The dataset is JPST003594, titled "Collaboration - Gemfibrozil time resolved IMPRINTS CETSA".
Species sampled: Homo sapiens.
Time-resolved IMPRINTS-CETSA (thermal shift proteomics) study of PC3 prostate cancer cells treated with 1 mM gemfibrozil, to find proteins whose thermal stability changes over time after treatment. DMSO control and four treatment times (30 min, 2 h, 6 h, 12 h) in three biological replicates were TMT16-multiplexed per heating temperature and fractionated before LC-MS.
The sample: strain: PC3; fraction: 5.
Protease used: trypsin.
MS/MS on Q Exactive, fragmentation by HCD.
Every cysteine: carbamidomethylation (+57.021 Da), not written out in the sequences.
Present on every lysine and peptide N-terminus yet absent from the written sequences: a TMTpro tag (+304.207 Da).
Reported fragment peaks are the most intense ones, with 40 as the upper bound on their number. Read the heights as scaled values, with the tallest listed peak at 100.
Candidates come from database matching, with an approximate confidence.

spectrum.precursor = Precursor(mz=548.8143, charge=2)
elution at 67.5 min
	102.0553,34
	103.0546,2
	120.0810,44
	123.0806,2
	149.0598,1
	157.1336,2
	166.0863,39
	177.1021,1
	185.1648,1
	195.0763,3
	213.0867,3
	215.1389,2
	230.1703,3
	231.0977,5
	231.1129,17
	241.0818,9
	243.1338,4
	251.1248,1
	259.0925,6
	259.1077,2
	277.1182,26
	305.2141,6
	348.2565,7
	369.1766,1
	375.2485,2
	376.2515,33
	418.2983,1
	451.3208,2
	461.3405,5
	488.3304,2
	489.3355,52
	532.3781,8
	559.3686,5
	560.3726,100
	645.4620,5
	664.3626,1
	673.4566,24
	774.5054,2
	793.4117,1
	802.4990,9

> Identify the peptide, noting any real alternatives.
* ALAIEEF | 98%

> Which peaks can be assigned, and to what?
m/z 560.37: b3
m/z 489.34: b2
m/z 120.08: Imm-F
m/z 166.09: y1
m/z 102.06: Imm-E
m/z 376.25: b1
m/z 277.12: y2-H2O
m/z 673.46: b4
m/z 241.08: internal EE-H2O
m/z 802.50: b5
m/z 532.38: a3
m/z 348.26: a1
m/z 305.21: whole tag
m/z 259.09: internal EE
m/z 231.10: internal EE-CO
m/z 461.34: a2
m/z 645.46: a4
m/z 243.13: internal IE
m/z 215.14: internal IE-CO
m/z 774.51: a5

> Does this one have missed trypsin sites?
There are none.

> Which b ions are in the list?
b1, b2, b3, b4 and b5.

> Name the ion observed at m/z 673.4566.
The ion b4 gives the peak at m/z 673.4566; it corresponds to the first 4 residues (ALAI), charge 1+.

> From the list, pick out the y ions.
y1.